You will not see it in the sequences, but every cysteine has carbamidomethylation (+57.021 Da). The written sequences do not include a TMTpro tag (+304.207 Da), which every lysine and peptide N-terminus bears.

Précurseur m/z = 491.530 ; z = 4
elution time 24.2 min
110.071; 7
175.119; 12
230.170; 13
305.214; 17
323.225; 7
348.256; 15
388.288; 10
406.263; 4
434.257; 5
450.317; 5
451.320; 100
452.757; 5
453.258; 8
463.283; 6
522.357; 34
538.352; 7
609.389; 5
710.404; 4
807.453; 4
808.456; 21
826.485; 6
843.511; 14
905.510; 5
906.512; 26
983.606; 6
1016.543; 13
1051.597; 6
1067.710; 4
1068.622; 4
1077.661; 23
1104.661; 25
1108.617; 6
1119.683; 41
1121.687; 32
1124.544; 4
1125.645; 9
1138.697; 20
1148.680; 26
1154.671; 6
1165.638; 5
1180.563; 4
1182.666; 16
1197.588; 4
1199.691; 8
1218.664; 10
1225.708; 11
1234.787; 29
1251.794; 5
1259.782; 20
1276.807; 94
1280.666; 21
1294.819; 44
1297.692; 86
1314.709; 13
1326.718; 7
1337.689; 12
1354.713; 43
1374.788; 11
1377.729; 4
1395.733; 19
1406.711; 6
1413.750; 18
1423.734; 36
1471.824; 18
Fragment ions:
- y1 +K, 451.320
- y2 +A, 522.357
- y3 +S, 609.389
- b4, 843.511
- b7 +PAG, 1068.622
- b8 +G, 1125.645
- b9 +G, 1182.666
- b10 +N(+0.98), 1297.692
- b11 +G, 1354.713
- b4-NH3, 826.485
- b7-NH3, 1051.597
- b8-NH3, 1108.617
- b9-NH3, 1165.638
- b10-NH3, 1280.666
- b11-NH3, 1337.689
- b12-H2O, 1423.734
- a9, 1154.671
- a11, 1326.718
- whole tag, 305.214
Candidates, best first:
#1 RRPEPAGGGN(+0.98)GSAK (fairly confident, 95%)
Calculated mass: 1962.0892 Da | Share of listed intensity explained: 39% | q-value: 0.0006 | Precursor neutral mass: 1962.091 Da

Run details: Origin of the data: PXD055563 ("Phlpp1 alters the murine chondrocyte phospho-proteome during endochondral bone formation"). The sample is from Mus musculus. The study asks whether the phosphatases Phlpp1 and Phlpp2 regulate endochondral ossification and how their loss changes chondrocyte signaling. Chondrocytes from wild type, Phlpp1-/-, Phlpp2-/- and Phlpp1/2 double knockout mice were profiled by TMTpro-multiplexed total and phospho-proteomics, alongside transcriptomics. Experimental condition: material: chondrocytes; extract: total protein (unenriched); fraction: 01. Proteins were proteolysed with trypsin. Data were collected on Orbitrap Fusion Lumos.